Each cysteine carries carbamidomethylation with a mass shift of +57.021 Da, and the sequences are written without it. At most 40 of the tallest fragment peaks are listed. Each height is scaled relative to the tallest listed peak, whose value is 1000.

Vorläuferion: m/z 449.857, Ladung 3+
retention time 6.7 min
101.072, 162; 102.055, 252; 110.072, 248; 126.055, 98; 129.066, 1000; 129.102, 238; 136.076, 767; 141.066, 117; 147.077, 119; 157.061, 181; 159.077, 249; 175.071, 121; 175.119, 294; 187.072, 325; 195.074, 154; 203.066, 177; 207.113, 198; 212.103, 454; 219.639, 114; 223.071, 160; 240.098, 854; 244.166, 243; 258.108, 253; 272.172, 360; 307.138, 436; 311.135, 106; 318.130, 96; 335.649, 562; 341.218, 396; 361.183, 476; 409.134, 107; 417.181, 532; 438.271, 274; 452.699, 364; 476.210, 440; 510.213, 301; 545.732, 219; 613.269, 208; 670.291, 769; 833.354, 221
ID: EQADAYGHDGER
Match probability: 99%
Elemental formula: C54H78N18O23
Calculated mass: 1346.5487 Da
Bond coverage: 9 of 11
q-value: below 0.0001
Protein: Metal-dependent carboxypeptidase (MXAN_5988, Q1CZQ0)
Position in protein: 140-151
Taxon: Myxococcus xanthus
Order not fixed by the main ion series: E1-Q2, G10-E11
What each peak is: 101.072 = immonium Q | 102.055 = a_1 | 110.072 = immonium H | 136.076 = immonium Y | 159.077 = AD-28 internal | 175.119 = y_1 | 187.072 = AD internal | 240.098 = b_2-18 | 258.108 = b_2 | 307.138 = y_5^2 | 311.135 = b_3-18 | 335.649 = y_6^2 | 361.183 = y_3 | 417.181 = y_7^2 | 452.699 = y_8^2 | 476.210 = y_4 | 510.213 = y_9^2 | 545.732 = y_10^2 | 613.269 = y_5 | 670.291 = y_6 | 833.354 = y_7

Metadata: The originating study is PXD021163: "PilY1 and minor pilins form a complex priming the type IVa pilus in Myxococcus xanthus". The analysed material came from Myxococcus xanthus DK 1622. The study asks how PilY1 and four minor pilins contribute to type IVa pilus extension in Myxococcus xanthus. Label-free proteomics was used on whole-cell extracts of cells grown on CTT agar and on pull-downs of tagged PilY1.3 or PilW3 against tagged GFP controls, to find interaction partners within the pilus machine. Experimental condition: strain: DK1622 derivative. The proteins were cleaved with trypsin. Tandem mass spectra were obtained on Q Exactive.